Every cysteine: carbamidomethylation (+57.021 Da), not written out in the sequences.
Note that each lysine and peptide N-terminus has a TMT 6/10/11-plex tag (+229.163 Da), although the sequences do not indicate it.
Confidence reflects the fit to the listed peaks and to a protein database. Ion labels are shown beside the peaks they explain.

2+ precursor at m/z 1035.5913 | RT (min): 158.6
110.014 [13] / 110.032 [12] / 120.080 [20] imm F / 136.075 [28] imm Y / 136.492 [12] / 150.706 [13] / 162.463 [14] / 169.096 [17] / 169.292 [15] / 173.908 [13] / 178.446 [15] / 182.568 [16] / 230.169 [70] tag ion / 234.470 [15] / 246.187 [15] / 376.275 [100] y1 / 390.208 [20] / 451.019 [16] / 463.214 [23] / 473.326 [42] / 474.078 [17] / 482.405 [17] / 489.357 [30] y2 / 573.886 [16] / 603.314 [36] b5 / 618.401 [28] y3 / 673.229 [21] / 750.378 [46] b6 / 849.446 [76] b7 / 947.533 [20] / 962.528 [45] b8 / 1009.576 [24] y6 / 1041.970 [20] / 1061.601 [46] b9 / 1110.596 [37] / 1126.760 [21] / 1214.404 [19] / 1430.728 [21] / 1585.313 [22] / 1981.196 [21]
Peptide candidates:
1) GMGGAFVLVLYDELK (low, 50%)
2) GMGGAFVLVLYDEIK (low, 50%)
I/L variants: identical fragment masses.
Observed mass: 2069.168 Da

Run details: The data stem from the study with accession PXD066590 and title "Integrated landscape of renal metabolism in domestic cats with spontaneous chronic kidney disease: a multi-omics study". In terms of species, the sample is from Felis catus. Conditions of this sample: material: kidney cortex. Protein digestion was performed with trypsin. MS instrument: Orbitrap Fusion Lumos.